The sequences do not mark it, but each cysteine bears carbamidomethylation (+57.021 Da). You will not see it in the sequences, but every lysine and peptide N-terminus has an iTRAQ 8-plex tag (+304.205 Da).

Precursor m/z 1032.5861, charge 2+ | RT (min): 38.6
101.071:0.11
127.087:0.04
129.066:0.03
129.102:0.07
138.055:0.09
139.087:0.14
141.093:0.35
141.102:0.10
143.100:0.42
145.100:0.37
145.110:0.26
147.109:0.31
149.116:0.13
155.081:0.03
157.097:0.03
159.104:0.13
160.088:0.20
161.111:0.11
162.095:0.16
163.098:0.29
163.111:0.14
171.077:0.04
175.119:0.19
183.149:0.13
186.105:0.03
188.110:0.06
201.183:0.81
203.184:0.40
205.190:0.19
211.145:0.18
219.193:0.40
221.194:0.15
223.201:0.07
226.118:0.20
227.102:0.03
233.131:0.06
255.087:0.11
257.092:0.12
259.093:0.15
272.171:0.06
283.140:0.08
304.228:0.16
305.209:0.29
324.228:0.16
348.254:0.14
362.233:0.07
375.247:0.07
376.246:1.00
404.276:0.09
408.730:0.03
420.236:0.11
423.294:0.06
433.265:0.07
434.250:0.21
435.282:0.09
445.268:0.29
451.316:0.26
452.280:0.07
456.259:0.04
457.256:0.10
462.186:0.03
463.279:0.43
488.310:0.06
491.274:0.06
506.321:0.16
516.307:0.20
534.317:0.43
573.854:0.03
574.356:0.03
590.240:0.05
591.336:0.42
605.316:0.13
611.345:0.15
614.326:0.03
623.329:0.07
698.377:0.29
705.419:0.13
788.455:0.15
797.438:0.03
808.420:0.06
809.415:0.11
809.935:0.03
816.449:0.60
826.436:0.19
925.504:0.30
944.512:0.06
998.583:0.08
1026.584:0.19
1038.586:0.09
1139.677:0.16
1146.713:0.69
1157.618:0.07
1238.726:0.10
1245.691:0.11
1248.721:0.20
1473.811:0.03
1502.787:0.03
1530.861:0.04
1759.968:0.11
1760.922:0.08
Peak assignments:
| m/z | ion |
|---|---|
| 451.316 | y1+ |
| 611.345 | y2+ |
| 698.377 | y3+ |
| 826.436 | y4+ |
| 925.504 | y5+ |
| 1038.586 | y6+ |
| 1248.721 | y8+ |
| 1530.861 | y11+ |
| 376.246 | b1+ |
| 463.279 | b2+ |
| 534.317 | b3+ |
| 591.336 | b4+ |
| 816.449 | b6+ |
| 1026.584 | b8+ |
| 1139.677 | b9+ |
| 1238.726 | b10+ |
| 808.420 | y4-H2O+ |
| 809.415 | y4-NH3+ |
| 445.268 | b2-H2O+ |
| 516.307 | b3-H2O+ |
| 348.254 | a1+ |
| 435.282 | a2+ |
| 506.321 | a3+ |
| 788.455 | a6+ |
| 998.583 | a8+ |
| 226.118 | int AGP |
| 283.140 | int GPQ |
| 324.228 | int PLL |
| 423.294 | int PLLV |
| 101.071 | imm(Q) |
| 305.209 | whole tag |
Sequence: ASAGPQPLLVQSCK
Confidence: very strong
Intensity explained: 43%
Bonds covered: 11 of 13
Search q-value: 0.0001
Source protein: Talin-1 (TLN1, Q9Y490)
Position in protein: 944-957
Taxon: Homo sapiens
Observed mass: 2063.158 Da
Order not shown by the fragments: P5-Q6, P7-L8

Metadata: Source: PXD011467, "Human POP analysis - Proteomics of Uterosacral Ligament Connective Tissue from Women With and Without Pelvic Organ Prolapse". Source species: Homo sapiens. Sample conditions: material: uterosacral ligament connective tissue. Protease for the digest: trypsin. The data come from Q Exactive.